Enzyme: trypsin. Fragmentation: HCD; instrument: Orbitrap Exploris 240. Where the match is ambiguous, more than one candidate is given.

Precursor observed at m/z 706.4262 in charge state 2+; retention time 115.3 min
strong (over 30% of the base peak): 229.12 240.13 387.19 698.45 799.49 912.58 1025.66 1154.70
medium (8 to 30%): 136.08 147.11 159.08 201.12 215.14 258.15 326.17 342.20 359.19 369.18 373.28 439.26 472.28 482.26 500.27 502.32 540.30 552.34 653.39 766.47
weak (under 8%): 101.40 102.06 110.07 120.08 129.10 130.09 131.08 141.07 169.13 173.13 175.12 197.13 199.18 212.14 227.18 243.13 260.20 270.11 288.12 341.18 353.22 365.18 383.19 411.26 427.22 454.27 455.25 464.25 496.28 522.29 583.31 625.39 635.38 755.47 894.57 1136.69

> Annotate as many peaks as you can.
147.11 is y1 +K | 260.20 is y2 +I | 373.28 is y3 +L | 502.32 is y4 +E | 698.45 is y6 +PV | 799.49 is y7 +T | 912.58 is y8 +I | 1025.66 is y9 +I | 1154.70 is y10 +E | 159.08 is b2 +GT | 258.15 is b3 +V | 387.19 is b4 +E | 500.27 is b5 +I | 129.10 is y1-H2O | 130.09 is y1-NH3 | 894.57 is y8-H2O | 1136.69 is y10-H2O | 141.07 is b2-H2O | 240.13 is b3-H2O | 369.18 is b4-H2O | 482.26 is b5-H2O | 131.08 is a2 | 359.19 is a4 | 472.28 is a5 | 169.13 is int PV-CO | 173.13 is int TV-CO | 197.13 is int PV | 199.18 is int II-CO | 201.12 is int TV | 215.14 is int IT | 227.18 is int II | 229.12 is int VE | 243.13 is int EI | 326.17 is int PVE | 342.20 is int VEI | 411.26 is int ITPV | 427.22 is int TPVE | 439.26 is int PVEL | 552.34 is int PVELI | 102.06 is E immonium

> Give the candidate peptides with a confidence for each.
GTVEIITPVELIK - firm, 98%

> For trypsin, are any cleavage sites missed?
Count: 0.